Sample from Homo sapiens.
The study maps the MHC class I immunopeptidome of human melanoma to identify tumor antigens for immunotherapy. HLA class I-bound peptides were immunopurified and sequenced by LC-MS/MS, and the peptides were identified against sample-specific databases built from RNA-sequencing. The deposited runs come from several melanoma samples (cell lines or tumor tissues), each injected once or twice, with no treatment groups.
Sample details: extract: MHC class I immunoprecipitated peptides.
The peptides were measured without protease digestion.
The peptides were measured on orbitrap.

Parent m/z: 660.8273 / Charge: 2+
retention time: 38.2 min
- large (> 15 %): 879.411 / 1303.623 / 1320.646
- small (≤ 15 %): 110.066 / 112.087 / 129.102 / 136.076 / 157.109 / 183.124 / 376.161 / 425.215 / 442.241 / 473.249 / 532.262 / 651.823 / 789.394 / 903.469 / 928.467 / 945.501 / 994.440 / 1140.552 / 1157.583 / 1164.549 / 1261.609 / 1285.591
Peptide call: RAVDFAERHGY
Match probability: 99%
Explained intensity: 81%
Source protein: Large ribosomal subunit protein uL2 (RPL8, P62917)
Measured neutral mass: 1319.640 Da
Order taken from the database: A2-V3, F5-E7, H9-Y11
Peaks accounted for:
ion	m/z
imm R-NH3	112.087
imm Y	136.076
y3	376.161
b4-NH3	425.215
b4	442.241
b8(2+)	473.249
y4	532.262
parent-H2O(2+)	651.823
b7	789.394
y7	879.411
b8-NH3	928.467
b8	945.501
y8	994.440
y10	1164.549
parent	1320.646